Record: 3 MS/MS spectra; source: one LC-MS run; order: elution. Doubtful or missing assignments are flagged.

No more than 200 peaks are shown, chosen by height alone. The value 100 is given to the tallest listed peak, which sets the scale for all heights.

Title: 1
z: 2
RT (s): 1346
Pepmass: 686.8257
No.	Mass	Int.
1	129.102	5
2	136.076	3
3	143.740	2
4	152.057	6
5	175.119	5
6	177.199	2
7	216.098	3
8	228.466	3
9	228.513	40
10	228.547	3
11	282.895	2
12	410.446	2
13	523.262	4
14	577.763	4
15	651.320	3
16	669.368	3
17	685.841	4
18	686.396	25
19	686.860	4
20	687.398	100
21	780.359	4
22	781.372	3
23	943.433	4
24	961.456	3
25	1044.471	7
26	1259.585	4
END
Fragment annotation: 175.119 y1, 523.262 y4, 651.320 y5, 780.359 y6, 943.433 y7, 1044.471 y8, 577.763 y9-18(2+), 136.076 imm(Y)
Potential peptides:
1. ISQTYQ(deam)QQYGR, 95%
Mods: deamidation on Q6 | Elemental formula: C59H89N17O21 | Backbone bonds with an ion: 6 of 10 | Protein: Annexin A4 (ANXA4, P09525)

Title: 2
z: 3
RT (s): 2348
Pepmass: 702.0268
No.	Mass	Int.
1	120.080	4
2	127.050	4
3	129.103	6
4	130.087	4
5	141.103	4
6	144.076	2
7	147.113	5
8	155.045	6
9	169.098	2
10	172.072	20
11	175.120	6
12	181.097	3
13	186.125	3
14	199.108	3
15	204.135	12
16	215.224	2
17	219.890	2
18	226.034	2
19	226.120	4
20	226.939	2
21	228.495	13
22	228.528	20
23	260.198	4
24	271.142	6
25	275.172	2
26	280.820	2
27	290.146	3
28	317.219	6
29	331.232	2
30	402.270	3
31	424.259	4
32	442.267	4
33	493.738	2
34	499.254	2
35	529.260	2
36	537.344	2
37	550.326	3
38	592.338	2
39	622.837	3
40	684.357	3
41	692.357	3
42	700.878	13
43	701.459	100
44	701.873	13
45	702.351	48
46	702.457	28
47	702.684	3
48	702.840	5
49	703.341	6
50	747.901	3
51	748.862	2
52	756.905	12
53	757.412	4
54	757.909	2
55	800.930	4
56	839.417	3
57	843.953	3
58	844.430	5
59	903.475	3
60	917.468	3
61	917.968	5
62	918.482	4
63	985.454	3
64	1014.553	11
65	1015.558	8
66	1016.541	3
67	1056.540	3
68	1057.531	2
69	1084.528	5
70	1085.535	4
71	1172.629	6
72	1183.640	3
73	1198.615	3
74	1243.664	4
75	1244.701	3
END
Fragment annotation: 147.113 y1, 260.198 y2, 317.219 y3, 1014.553 y9, 1172.629 y11, 1243.664 y12, 756.905 y15(2+), 917.468 y18(2+), 172.072 b2, 271.142 b3, 129.103 y1-18, 130.087 y1-17, 747.901 y15-18(2+), 155.045 b2-17, 144.076 a2, 499.254 internal PTAAGT, 120.080 imm(F), 757.412 y15(2+)+i, 757.909 y15(2+)+2i, 917.968 y18(2+)+i, 1015.558 y9+i
Potential peptides:
1. GNVFSSPTAAGTPNK(cam)ETAGLK, 50%
2. GNVFSSPTAAGTPNKE(cam)TAGLK, 20%
The peaks do not settle the modification site.

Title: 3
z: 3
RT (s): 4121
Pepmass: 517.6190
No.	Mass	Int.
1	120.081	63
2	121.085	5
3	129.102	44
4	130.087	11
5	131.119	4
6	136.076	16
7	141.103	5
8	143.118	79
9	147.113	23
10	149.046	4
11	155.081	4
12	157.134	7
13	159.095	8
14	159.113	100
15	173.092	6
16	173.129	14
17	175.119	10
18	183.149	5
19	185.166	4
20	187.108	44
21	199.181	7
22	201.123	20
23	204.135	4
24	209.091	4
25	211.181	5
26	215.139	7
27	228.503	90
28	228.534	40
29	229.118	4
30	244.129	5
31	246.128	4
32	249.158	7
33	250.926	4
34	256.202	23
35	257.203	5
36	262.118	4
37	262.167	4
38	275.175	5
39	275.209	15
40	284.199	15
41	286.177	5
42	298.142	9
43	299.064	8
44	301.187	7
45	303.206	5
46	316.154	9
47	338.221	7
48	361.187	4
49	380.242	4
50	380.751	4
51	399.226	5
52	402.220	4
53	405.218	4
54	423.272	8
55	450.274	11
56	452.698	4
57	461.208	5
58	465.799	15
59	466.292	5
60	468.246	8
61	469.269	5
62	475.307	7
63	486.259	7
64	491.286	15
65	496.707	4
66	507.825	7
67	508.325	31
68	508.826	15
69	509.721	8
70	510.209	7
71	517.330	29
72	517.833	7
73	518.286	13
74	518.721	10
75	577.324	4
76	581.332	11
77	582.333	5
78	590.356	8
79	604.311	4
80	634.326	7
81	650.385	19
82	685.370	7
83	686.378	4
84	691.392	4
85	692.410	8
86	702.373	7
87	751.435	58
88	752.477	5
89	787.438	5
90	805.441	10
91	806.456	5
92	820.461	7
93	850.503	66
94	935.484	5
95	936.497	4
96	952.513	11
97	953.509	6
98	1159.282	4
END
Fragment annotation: 147.113 y1, 275.209 y2, 491.286 y4, 590.356 y5, 691.392 y6, 805.441 y7, 952.513 y8, 634.326 y11(2+), 284.199 b2, 399.226 b3, 486.259 b4, 129.102 y1-18, 130.087 y1-17, 187.108 y3-17(2+), 787.438 y7-18, 935.484 y8-17, 468.246 b4-18, 581.332 b5-18, 143.118 a1, 256.202 a2, 298.142 internal IDS-18, 316.154 internal IDS, 120.081 imm(F), 121.085 imm(F)+i, 257.203 a2+i, 582.333 b5-18+i, 953.509 y8+i
Potential peptides:
1. (cam)-IIDSLFNTVTDKK, 70%

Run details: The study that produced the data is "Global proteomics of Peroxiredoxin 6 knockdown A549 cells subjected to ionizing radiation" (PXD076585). Species of origin: Homo sapiens. Cells lysed in TEAB/SDC, reduced with TCEP, alkylated with iodoacetamide, trypsin-digested, SDC removed with TFA, desalted; 500 ng on a PepMap C18 nanoLC, 100 min gradient, Orbitrap Exploris 480, DDA Top40 with HCD. Protein cleavage by trypsin. Spectra were recorded on Orbitrap Exploris 480 using HCD fragmentation.